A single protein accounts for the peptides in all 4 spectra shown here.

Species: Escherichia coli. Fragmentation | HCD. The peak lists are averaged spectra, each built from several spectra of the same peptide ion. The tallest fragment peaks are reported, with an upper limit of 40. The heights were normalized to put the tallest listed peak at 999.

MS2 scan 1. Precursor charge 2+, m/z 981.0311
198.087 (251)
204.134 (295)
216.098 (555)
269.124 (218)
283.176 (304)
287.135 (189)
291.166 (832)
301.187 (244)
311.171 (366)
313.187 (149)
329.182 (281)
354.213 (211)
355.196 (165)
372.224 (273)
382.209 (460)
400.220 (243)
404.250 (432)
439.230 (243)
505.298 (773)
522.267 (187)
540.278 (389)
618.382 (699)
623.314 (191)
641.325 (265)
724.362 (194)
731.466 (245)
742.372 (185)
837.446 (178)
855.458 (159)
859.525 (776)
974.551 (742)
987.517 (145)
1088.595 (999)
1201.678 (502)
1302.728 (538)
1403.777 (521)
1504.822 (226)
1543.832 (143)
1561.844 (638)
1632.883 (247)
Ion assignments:
198.087  b_3-H2O
204.134  y_2
216.098  b_3
291.166  y_3
301.187  a_4
311.171  b_4-H2O
329.182  b_4
372.224  a_5
382.209  b_5-H2O
400.220  b_5
404.250  y_4
439.230  b_6-H2O
505.298  y_5
540.278  b_7-H2O
618.382  y_6
641.325  b_8-H2O
731.466  y_7
742.372  b_9-H2O
855.458  b_10-H2O
859.525  y_9
974.551  y_10
987.517  b_11
1088.595  y_11
1201.678  y_12
1302.728  y_13
1403.777  y_14
1504.822  y_15
1543.832  y_16-H2O
1561.844  y_16
1632.883  y_17
Candidate: GGTLAGTTTLNN(+0.98)GAILTLSGK
Probability: 0.99

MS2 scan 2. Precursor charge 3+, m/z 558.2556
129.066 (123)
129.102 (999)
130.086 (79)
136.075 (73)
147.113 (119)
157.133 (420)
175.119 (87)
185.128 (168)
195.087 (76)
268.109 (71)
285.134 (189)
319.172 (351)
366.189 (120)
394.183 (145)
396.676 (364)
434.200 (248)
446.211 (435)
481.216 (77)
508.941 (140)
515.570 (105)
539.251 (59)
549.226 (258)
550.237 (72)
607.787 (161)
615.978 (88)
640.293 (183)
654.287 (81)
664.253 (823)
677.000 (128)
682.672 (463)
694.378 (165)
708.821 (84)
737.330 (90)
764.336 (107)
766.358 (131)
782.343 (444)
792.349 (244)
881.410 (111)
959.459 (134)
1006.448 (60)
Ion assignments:
129.066  b_2
175.119  y_1
195.087  internal-GH
319.172  y_3
366.189  a_5
394.183  b_5
396.676  y_7++
434.200  y_4
446.211  y_8++
481.216  b_6
515.570  y_15+++
539.251  y_16+++
549.226  y_5
550.237  b_7-H2O
640.293  y_12++
664.253  y_6
708.821  y_13++
737.330  y_14++
764.336  b_9-H2O
782.343  b_9
792.349  y_7
881.410  b_10
1006.448  y_9
Candidate: GAAGHSSVDVKDDDGSR
Probability: 0.99

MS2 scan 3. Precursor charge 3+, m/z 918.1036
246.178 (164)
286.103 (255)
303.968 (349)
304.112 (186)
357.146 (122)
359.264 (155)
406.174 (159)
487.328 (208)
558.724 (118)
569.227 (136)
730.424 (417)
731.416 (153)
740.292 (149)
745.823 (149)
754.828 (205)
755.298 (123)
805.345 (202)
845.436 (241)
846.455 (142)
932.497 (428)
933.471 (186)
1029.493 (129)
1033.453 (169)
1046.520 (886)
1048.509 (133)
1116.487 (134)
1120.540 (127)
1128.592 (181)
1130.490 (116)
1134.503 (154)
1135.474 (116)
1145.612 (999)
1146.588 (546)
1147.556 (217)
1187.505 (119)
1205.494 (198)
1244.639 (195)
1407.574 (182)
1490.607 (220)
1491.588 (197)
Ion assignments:
246.178  y_2
286.103  internal-SDT-H2O
304.112  internal-SDT
359.264  y_3
406.174  b_4
487.328  y_4
558.724  b_11-H2O++
569.227  b_5
730.424  y_6
731.416  y_6 M+1
745.823  b_15-H2O++
754.828  b_15++
805.345  b_7
845.436  y_7
932.497  y_8
1029.493  y_9-NH3
1033.453  b_10
1046.520  y_9
1116.487  b_11-H2O
1128.592  y_10-NH3
1134.503  b_11
1145.612  y_10
1187.505  b_12-H2O
1205.494  b_12
1244.639  y_11
1407.574  b_14
1490.607  b_15-H2O
1491.588  b_15-NH3
Candidate: GGYQYVHNGGTASDTVVNSDGWQIVK
Probability: 0.99

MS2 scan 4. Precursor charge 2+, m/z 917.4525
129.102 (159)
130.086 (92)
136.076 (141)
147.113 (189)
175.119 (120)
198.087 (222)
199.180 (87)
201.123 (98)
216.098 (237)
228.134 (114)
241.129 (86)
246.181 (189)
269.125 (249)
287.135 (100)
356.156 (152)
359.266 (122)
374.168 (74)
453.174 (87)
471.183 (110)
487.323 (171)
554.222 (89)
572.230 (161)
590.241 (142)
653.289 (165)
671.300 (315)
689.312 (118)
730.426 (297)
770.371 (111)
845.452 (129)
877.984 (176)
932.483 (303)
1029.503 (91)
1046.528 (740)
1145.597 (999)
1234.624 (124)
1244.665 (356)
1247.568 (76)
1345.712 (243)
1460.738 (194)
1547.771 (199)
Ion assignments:
129.102  y_1-H2O
130.086  y_1-NH3
147.113  y_1
198.087  b_3-H2O
201.123  internal-TV
216.098  b_3
246.181  y_2
269.125  b_4-H2O
287.135  b_4
356.156  b_5-H2O
359.266  y_3
374.168  b_5
471.183  b_6-H2O
487.323  y_4
572.230  b_7-H2O
590.241  b_7
671.300  b_8-H2O
689.312  b_8
730.426  y_6
770.371  b_9-H2O
845.452  y_7
932.483  y_8
1029.503  y_9-NH3
1046.528  y_9
1145.597  y_10
1244.665  y_11
1345.712  y_12
1460.738  y_13
1547.771  y_14
Candidate: GGTASDTVVNSDGWQIVK
Probability: 0.99

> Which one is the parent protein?
Antigen 43 (flu, P39180).

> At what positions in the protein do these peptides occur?
GGYQYVHNGGTASDTVVNSDGWQIVK (254-279), GGTASDTVVNSDGWQIVK (262-279), GGTLAGTTTLNNGAILTLSGK (445-465), GAAGHSSVDVKDDDGSR (798-814).

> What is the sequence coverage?
The covered part amounts to 64 of 1039 residues (6%).